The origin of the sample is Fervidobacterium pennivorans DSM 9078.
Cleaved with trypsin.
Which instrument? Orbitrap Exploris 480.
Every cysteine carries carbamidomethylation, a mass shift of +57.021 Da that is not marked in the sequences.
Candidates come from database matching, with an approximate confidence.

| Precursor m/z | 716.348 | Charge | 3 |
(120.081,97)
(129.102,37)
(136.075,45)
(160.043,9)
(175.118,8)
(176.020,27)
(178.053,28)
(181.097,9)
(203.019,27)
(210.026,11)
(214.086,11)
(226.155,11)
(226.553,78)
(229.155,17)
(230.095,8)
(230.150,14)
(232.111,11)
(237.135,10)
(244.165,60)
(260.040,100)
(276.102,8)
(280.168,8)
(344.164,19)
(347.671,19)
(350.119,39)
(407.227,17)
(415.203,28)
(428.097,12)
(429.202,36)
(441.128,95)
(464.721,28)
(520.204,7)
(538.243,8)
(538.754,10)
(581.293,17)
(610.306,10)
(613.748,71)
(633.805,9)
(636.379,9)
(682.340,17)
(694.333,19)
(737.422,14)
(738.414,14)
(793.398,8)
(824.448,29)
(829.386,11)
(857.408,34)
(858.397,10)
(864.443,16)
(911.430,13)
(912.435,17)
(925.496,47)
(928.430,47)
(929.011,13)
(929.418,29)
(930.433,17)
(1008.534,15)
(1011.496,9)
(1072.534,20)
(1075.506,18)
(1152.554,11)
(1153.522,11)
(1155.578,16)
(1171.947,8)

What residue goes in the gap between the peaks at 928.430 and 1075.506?
Subtraction gives 147.076, which matches the residue mass of phenylalanine (F) (147.068).

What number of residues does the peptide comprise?
It has 18 residues.

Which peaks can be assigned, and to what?
120.081 is Imm-F, 129.102 is y1-H2O, 136.075 is Imm-Y, 181.097 is b2-CH4SO, 226.155 is y2-H2O, 232.111 is b4-H2O^2+, 244.165 is y2, 280.168 is b3-CH4SO, 344.164 is b3, 347.671 is b6^2+, 407.227 is y3, 429.202 is b7^2+, 464.721 is b8^2+, 610.306 is y10^2+, 636.379 is y5, 694.333 is b6, 737.422 is y6, 793.398 is b7-CH4SO, 824.448 is y7, 857.408 is b7, 925.496 is y8, 928.430 is b8, 1008.534 is y9-CH4SO, 1072.534 is y9, 1075.506 is b9

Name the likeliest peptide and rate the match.
M[Oxidation]PVHVNYAFM[Oxidation]TSTTKYPK
How sure: 99%

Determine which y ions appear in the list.
y2, y3, y5, y6, y7, y8, y9 and y10.

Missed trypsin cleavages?
Cleavage did not occur after K15; the total is 1.

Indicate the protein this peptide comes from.
ABC-type sugar transport system, periplasmic component (Ferpe_0452, H9UAP9), residues 299 to 316.